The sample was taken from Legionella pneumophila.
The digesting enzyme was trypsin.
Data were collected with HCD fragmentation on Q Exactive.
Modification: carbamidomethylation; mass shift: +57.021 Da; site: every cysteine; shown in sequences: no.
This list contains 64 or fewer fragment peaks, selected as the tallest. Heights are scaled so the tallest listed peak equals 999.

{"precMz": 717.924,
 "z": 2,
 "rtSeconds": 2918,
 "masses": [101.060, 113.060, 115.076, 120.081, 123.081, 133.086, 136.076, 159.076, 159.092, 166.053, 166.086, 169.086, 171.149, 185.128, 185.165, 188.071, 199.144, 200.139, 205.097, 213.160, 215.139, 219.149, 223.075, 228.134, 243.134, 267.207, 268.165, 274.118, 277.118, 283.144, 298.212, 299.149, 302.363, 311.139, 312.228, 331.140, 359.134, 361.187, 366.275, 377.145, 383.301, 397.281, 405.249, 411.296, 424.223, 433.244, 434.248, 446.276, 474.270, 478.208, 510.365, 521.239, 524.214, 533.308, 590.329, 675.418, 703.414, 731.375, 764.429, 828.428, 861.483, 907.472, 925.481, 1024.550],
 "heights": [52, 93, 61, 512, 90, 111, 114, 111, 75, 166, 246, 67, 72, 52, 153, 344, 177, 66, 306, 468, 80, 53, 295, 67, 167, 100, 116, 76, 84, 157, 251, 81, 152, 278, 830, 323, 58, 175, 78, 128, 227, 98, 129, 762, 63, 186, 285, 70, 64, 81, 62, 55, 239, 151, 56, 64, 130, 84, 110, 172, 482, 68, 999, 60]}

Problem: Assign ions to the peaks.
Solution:
159.076  y2-CH4SO
166.053  y1
185.165  a2
213.160  b2
223.075  y2
228.134  int. GLG
298.212  int. VVV
312.228  b3
383.301  a4
405.249  int. PPPI
411.296  b4
510.365  b5
521.239  y5
533.308  int. PPPIQ
590.329  int. PPPIQG
731.375  y7
764.429  y8-CH4SO
828.428  y8
861.483  y9-CH4SO
925.481  y9
1024.550  y10

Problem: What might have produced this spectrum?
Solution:
- VLVVVPPPIQGLGM(ox) (99%)

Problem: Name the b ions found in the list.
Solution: b2, b3, b4 and b5.